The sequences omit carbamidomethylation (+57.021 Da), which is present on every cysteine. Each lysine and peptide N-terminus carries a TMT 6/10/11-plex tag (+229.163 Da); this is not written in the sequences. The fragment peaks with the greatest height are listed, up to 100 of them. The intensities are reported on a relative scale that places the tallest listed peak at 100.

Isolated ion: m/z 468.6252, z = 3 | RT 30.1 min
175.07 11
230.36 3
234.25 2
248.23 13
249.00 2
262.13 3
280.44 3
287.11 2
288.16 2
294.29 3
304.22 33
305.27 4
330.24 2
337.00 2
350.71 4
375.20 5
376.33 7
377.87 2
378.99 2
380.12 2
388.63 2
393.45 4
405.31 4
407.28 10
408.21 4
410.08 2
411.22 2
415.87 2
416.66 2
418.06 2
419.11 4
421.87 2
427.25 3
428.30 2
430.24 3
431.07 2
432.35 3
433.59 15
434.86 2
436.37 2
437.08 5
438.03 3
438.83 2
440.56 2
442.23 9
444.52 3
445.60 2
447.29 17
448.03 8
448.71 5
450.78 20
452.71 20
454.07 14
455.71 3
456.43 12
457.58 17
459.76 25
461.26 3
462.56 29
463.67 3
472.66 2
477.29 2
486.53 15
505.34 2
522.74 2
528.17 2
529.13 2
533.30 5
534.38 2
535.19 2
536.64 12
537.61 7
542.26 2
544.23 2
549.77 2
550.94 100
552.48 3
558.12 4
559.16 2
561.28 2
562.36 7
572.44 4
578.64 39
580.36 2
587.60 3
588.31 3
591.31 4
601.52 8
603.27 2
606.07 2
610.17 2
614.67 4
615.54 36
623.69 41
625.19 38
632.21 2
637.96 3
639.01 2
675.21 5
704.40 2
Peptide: KLLSAEER
Assignment confidence: 0.99
Calculated monoisotopic mass: 1402.8550 Da; Precursor mass error: -0.8 ppm; Cleavages seen: 7 of 7; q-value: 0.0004; Source protein: Septin-5 (SEPTIN5, Q99719); Protein positions: 74-81; Organism: Homo sapiens; Neutral mass: 1402.854 Da
Fragment matches: {"175.07": "y1", "304.22": "y2", "407.28": "b3^2", "450.78": "b4^2", "486.53": "b5^2", "550.94": "b6^2", "587.60": "b1", "591.31": "y5", "615.54": "b7^2", "704.40": "y6"}

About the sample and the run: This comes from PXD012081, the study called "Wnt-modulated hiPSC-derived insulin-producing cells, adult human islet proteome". The sample comes from Homo sapiens. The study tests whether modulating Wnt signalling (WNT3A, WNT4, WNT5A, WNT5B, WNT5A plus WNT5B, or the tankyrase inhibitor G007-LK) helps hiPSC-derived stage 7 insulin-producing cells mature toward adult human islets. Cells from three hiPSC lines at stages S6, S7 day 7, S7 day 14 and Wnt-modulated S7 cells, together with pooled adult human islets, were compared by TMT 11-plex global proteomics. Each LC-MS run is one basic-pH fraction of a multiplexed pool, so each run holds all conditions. Experimental condition: run type: fraction series; material: hiPSC-derived pancreatic endocrine cells and adult pancreatic islets (mixed in TMT pool); extract: basic pH reversed-phase peptide fraction. Proteolytic enzyme: trypsin. Acquisition: CID on Orbitrap Fusion. The fragment scans are low resolution (about ±0.5 m/z).